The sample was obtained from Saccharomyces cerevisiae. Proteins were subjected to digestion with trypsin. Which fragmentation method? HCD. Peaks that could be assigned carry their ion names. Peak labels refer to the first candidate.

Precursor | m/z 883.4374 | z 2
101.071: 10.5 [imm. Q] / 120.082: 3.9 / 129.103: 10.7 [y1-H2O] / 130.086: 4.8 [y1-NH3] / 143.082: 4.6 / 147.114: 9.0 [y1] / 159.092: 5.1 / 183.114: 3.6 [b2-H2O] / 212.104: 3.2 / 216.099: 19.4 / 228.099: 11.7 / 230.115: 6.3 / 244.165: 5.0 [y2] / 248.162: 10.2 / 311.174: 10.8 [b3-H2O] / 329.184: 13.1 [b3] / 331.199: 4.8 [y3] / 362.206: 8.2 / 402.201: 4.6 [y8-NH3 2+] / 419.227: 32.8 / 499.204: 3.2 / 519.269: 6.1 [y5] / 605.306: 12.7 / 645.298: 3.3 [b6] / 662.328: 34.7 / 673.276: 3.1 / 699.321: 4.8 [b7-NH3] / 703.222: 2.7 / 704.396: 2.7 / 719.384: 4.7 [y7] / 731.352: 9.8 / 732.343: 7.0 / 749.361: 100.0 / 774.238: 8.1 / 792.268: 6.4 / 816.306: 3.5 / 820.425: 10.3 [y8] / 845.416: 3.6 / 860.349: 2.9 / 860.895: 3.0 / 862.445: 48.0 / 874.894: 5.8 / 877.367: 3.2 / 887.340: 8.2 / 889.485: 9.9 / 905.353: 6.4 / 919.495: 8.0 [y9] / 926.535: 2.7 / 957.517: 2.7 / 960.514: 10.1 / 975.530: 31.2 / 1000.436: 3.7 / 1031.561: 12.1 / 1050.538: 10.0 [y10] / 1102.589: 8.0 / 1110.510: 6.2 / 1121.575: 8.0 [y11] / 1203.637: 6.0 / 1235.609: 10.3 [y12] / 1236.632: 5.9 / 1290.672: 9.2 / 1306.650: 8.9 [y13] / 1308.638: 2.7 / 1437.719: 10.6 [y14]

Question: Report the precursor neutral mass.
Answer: 1764.860 Da, obtained as 2 × (m/z − 1.00728).

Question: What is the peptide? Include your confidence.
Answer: VTQMANAMVTSLGMSPK - 0.99

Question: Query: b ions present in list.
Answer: b3 and b6.

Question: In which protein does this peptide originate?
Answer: Mitochondrial inner membrane m-AAA protease component YTA10 (AFG3, P39925), residues 638 to 654.